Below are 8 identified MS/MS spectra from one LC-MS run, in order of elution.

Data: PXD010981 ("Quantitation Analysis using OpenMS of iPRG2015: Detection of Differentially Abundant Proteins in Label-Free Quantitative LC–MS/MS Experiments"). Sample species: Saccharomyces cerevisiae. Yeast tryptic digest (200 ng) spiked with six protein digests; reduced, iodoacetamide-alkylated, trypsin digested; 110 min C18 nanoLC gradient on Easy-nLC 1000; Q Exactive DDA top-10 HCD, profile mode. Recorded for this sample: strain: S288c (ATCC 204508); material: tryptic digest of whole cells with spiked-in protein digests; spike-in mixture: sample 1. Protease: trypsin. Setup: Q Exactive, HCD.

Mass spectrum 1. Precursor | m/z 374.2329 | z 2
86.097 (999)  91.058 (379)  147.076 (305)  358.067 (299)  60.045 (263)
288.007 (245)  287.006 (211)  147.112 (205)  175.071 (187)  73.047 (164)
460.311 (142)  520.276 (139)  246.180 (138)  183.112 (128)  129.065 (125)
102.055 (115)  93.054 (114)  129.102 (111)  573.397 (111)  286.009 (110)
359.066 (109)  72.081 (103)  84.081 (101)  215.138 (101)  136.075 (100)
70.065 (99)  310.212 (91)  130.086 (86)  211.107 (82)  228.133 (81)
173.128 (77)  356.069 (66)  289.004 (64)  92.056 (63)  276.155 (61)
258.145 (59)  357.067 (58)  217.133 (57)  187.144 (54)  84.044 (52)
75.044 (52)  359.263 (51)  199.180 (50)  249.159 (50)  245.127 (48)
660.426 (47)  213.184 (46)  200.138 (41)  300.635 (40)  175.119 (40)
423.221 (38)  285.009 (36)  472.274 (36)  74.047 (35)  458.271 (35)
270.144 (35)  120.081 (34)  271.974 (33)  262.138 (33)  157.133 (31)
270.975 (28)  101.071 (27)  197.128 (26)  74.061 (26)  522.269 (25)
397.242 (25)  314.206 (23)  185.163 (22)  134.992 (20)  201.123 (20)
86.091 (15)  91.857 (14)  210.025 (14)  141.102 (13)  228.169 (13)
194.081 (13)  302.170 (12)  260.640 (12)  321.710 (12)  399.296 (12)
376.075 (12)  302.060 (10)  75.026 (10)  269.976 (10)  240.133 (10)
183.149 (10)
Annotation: 147.112: y1 +K; 246.180: y2 +V; 359.263: y3 +L; 460.311: y4 +T; 573.397: y5 +L; 660.426: y6 +S; 175.071: b2 +SS; 129.102: y1-H2O; 130.086: y1-NH3; 228.169: y2-H2O; 321.710: y6-H2O²⁺; 270.144: b3-H2O; 60.045: a1; 147.076: a2; 302.170: internal-SLT; 314.206: internal-TLV; 72.081: immonium V; 74.061: immonium T; 84.081: immonium K-NH3; 86.097: immonium L/I
Likeliest peptide: SSLTLVK
Reliability: 0.99
Other candidates: -
Precursor mass error: -3.4 ppm
Cleavages seen: 6 of 6
From protein: Ribosome biogenesis protein ALB1 (ALB1, P47019)
Residues the ladder does not order: none

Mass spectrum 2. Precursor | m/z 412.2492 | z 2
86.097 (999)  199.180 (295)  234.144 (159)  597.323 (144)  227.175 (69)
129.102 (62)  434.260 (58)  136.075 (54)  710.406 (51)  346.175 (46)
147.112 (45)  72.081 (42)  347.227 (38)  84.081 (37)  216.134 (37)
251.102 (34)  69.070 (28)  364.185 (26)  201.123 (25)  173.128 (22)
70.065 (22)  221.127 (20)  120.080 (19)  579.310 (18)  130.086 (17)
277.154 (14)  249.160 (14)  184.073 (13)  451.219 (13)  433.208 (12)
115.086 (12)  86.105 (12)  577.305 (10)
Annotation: 147.112: y1 +K; 234.144: y2 +S; 347.227: y3 +I; 434.260: y4 +S; 597.323: y5 +Y; 710.406: y6 +L; 227.175: b2 +IL; 129.102: y1-H2O; 130.086: y1-NH3; 216.134: y2-H2O; 579.310: y5-H2O; 199.180: a2; 173.128: internal-SI-CO; 201.123: internal-SI; 249.160: internal-LY-CO; 251.102: internal-YS; 277.154: internal-LY; 346.175: internal-LYS-H2O; 364.185: internal-LYS; 451.219: internal-YSIS; 84.081: immonium K-NH3; 86.097: immonium L/I; 136.075: immonium Y
Likeliest peptide: ILYSISK
Reliability: 0.99
Other candidates: -
Precursor mass error: -1.5 ppm
Cleavages seen: 6 of 6
From protein: Protein transport protein SEC31 (SEC31, P38968)
Residues the ladder does not order: none

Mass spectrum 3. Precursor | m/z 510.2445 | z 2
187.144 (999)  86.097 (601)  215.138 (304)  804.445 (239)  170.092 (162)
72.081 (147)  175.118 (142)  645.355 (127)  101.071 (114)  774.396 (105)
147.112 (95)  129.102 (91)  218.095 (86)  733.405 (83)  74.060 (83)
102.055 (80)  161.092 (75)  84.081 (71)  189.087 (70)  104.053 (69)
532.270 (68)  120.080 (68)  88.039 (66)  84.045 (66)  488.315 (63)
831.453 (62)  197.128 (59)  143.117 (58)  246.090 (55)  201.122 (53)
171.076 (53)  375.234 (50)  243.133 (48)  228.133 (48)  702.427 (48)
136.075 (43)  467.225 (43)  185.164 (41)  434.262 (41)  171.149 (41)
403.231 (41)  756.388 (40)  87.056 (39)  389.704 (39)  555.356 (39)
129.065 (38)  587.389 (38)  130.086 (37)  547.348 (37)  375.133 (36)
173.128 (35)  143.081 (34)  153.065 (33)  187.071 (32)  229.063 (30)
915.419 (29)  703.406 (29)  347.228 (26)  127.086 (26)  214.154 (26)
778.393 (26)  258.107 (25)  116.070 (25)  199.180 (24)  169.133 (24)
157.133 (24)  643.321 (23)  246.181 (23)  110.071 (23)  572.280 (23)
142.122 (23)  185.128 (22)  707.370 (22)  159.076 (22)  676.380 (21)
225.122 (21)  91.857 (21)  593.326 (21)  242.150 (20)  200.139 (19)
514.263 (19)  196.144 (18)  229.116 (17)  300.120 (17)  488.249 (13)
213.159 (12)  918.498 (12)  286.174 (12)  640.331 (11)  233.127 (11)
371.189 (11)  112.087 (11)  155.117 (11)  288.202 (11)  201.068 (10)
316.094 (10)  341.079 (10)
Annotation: 175.118: y1 +R; 403.231: y3 +LD; 532.270: y4 +E; 645.355: y5 +I; 774.396: y6 +E; 246.090: b2 +NM; 375.133: b3 +E; 514.263: y4-H2O; 756.388: y6-H2O; 229.063: b2-NH3; 87.056: a1; 218.095: a2; 84.045: immonium E-H2O; 86.097: immonium L/I; 88.039: immonium D; 102.055: immonium E; 104.053: immonium M; 112.087: immonium R-NH3
Likeliest peptide: NMEIELDR
Reliability: 0.99
Other candidates: -
Precursor mass error: -0.9 ppm
Cleavages seen: 5 of 7
From protein: Protein STU2 (STU2, P46675)
Residues the ladder does not order: N1-M2, L6-D7
Probable second peptide in the scan: TSEDVLSIR [z=2] - 189.087: b2; 288.202: y2; 375.234: y3; 488.315: y4; 587.389: y5; 831.453: y7

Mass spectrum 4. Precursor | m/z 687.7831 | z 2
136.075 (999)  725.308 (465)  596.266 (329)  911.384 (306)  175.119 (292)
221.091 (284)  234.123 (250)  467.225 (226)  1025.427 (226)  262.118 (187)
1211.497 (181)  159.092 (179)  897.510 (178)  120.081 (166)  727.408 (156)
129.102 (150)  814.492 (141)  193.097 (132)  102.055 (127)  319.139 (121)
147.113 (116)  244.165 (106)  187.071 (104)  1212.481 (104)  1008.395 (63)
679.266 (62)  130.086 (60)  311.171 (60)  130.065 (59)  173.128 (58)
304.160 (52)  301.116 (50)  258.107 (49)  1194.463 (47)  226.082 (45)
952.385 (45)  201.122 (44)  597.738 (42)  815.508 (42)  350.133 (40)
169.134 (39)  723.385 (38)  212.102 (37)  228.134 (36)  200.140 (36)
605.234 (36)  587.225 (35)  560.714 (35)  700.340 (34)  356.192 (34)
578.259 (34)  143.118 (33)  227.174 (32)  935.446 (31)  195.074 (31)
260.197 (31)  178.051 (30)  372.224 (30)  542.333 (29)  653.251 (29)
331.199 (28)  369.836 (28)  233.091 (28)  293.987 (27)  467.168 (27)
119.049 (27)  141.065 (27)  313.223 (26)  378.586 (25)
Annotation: 175.119: y1 +R; 304.160: y2 +E; 467.225: y3 +Y; 596.266: y4 +E; 725.308: y5 +E; 911.384: y6 +W; 1025.427: y7 +N; 1211.497: y9 +GE; 221.091: b2 +YG; 350.133: b3 +E; 578.259: y4-H2O; 1008.395: y7-NH3; 1194.463: y9-NH3; 597.738: y9-NH3²⁺; 193.097: a2; 679.266: precursor-NH3²⁺; 187.071: internal-GE; 301.116: internal-GEN; 102.055: immonium E; 136.075: immonium Y; 159.092: immonium W
Likeliest peptide: YGENWEEYER
Reliability: 0.99
Other candidates: -
Precursor mass error: -0.6 ppm
Cleavages seen: 9 of 9
From protein: Delta(14)-sterol reductase ERG24 (ERG24, P32462)
Residues the ladder does not order: none

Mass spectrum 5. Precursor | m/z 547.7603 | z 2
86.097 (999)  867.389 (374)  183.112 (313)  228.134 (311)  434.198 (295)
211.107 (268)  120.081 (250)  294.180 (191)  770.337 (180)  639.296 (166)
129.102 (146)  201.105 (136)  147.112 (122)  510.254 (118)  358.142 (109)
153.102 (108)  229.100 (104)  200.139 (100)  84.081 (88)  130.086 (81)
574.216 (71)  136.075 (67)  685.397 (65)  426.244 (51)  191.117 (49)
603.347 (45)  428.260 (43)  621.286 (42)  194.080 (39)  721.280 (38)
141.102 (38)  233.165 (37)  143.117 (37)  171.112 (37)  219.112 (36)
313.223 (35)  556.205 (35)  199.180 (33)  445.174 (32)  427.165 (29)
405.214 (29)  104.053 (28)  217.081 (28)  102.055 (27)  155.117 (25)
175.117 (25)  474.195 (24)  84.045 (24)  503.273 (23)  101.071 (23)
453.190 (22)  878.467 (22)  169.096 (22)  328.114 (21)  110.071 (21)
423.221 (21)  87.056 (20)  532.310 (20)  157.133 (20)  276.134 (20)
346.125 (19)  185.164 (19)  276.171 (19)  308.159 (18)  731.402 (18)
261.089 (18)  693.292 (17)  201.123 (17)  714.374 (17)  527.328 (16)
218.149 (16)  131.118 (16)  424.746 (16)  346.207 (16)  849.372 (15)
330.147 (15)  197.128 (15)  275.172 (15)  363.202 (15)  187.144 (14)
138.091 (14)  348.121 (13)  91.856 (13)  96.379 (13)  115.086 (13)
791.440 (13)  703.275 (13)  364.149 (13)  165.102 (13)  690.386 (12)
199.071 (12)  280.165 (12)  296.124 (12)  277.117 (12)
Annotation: 147.112: y1 +K; 294.180: y2 +F; 423.221: y3 +E; 510.254: y4 +S; 639.296: y5 +E; 770.337: y6 +M; 867.389: y7 +P; 434.198: y7²⁺; 228.134: b2 +LN; 129.102: y1-H2O; 130.086: y1-NH3; 276.171: y2-H2O; 405.214: y3-H2O; 621.286: y5-H2O; 849.372: y7-H2O; 211.107: b2-NH3; 308.159: b3-NH3; 200.139: a2; 199.071: internal-ES-H2O; 201.105: internal-PM-CO; 217.081: internal-ES; 229.100: internal-PM; 261.089: internal-ME; 277.117: internal-EF; 328.114: internal-ESE-H2O; 346.125: internal-ESE; 348.121: internal-MES; 358.142: internal-PME; 364.149: internal-SEF; 445.174: internal-PMES; 574.216: internal-PMESE; 721.280: internal-PMESEF; 84.045: immonium E-H2O; 84.081: immonium K-NH3; 86.097: immonium L/I; 87.056: immonium N; 102.055: immonium E; 104.053: immonium M; 120.081: immonium F
Likeliest peptide: LNPMESEFK
Reliability: 0.99
Other candidates: -
Precursor mass error: -4.9 ppm
Cleavages seen: 7 of 8
From protein: Amidophosphoribosyltransferase (ADE4, P04046)
Residues the ladder does not order: L1-N2

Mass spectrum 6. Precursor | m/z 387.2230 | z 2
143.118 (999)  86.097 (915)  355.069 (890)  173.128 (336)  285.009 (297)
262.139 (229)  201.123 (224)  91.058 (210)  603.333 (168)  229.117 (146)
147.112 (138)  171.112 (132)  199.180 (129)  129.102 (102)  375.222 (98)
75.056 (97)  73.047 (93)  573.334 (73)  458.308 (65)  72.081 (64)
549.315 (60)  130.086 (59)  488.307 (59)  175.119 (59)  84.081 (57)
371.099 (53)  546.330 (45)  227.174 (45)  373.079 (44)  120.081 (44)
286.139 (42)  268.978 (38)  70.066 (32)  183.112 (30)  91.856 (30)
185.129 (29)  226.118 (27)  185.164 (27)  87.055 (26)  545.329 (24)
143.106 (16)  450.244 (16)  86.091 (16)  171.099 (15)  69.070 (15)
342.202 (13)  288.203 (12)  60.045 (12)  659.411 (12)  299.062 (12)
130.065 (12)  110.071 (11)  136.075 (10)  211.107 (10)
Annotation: 147.112: y1 +K; 262.139: y2 +D; 375.222: y3 +L; 488.307: y4 +L; 603.333: y5 +D; 171.112: b2 +GI; 286.139: b3 +D; 129.102: y1-H2O; 130.086: y1-NH3; 143.118: a2; 199.180: internal-LL-CO; 201.123: internal-ID-CO; 227.174: internal-LL; 229.117: internal-ID; 342.202: internal-IDL; 84.081: immonium K-NH3; 86.097: immonium L/I
Likeliest peptide: GIDLLDK
Reliability: 0.99
Other candidates: -
Precursor mass error: -2.1 ppm
Cleavages seen: 5 of 6
From protein: Cyclin-dependent kinase 1 (CDC28, P00546)
Residues the ladder does not order: G1-I2

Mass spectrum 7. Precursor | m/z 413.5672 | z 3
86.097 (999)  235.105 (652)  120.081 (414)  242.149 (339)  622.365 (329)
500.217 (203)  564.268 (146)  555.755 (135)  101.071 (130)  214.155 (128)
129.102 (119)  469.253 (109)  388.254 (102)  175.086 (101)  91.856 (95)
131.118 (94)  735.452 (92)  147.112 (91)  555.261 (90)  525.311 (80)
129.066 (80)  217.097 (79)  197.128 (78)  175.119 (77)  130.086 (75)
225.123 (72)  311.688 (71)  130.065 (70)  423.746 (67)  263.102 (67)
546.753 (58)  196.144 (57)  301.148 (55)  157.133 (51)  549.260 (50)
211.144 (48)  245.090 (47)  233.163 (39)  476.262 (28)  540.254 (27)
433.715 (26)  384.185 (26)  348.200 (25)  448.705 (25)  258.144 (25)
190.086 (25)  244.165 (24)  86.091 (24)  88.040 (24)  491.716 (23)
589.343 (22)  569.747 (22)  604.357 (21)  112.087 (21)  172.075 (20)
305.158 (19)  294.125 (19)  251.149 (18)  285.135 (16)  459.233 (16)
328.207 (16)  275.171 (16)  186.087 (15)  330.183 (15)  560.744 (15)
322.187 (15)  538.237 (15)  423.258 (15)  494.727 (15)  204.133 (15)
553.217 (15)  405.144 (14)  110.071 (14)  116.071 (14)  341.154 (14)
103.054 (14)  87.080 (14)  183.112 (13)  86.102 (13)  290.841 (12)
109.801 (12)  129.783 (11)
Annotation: 147.112: y1 +K; 275.171: y2 +Q; 388.254: y3 +L; 525.311: y4 +H; 622.365: y5 +P; 311.688: y5²⁺; 735.452: y6 +I; 263.102: b2 +DF; 129.102: y1-H2O; 130.086: y1-NH3; 258.144: y2-NH3; 423.746: y7-NH3²⁺; 245.090: b2-H2O; 88.040: a1; 235.105: a2; 211.144: internal-IP; 214.155: internal-IQ-CO; 242.149: internal-IQ; 251.149: internal-HL; 348.200: internal-IPH; 476.262: internal-QIPH; 86.097: immonium L/I; 101.071: immonium Q; 110.071: immonium H; 120.081: immonium F
Likeliest peptide: DFIQIPHLQK
Reliability: 0.99
Other candidates: -
Precursor mass error: -1.7 ppm
Cleavages seen: 7 of 9
From protein: 25S rRNA (cytosine(2870)-C(5))-methyltransferase (NOP2, P40991)
Residues the ladder does not order: D1-F2, I3-Q4

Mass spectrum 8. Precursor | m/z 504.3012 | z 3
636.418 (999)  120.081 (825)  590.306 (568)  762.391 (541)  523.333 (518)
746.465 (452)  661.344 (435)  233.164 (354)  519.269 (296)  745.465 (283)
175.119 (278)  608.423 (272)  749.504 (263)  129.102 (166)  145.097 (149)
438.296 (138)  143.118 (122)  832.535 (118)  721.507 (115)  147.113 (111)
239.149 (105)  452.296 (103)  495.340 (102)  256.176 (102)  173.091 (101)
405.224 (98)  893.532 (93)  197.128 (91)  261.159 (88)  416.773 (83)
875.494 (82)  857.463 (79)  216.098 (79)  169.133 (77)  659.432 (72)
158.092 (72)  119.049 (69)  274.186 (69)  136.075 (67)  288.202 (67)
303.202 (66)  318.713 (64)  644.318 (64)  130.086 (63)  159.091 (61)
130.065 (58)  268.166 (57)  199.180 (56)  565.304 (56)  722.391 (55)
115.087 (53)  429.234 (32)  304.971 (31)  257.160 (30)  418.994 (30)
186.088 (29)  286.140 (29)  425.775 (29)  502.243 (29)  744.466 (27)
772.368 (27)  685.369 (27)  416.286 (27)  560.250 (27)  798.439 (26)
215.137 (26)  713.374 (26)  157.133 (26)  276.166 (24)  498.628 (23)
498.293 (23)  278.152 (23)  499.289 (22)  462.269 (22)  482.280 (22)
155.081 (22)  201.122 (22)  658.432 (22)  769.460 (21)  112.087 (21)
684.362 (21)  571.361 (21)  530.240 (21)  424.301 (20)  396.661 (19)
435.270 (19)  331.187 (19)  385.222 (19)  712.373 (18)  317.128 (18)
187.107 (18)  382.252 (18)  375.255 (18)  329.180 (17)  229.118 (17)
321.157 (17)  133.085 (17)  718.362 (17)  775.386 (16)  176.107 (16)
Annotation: 175.119: y1 +R; 274.186: y2 +V; 405.224: y3 +M; 519.269: y4 +N; 590.306: y5 +A; 661.344: y6 +A; 762.391: y7 +T; 256.176: b2 +VR; 452.296: b4 +PV; 523.333: b5 +A; 636.418: b6 +L; 318.713: b6²⁺; 749.504: b7 +L; 375.255: b7²⁺; 425.775: b8²⁺ +T; 158.092: y1-NH3; 257.160: y2-NH3; 502.243: y4-NH3; 644.318: y6-NH3; 857.463: y8-H2O; 429.234: y8-H2O²⁺; 239.149: b2-NH3; 120.081: b2-NH3²⁺; 435.270: b4-NH3; 832.535: b8-H2O; 416.773: b8-H2O²⁺; 424.301: a4; 495.340: a5; 608.423: a6; 721.507: a7; 498.293: precursor-H2O³⁺; 498.628: precursor-NH3³⁺; 145.097: internal-TA-CO; 155.081: internal-TA-H2O; 169.133: internal-PV-CO; 173.091: internal-TA; 186.088: internal-AN; 197.128: internal-PV; 215.137: internal-LT; 268.166: internal-PVA; 317.128: internal-ANM; 112.087: immonium R-NH3
Likeliest peptide: VRPVALLTAANMVR
Reliability: 0.99
Other candidates: -
Precursor mass error: +0.3 ppm
Cleavages seen: 11 of 13
From protein: Intracellular protein transport protein USO1 (USO1, P25386)
Residues the ladder does not order: V1-R2, P3-V4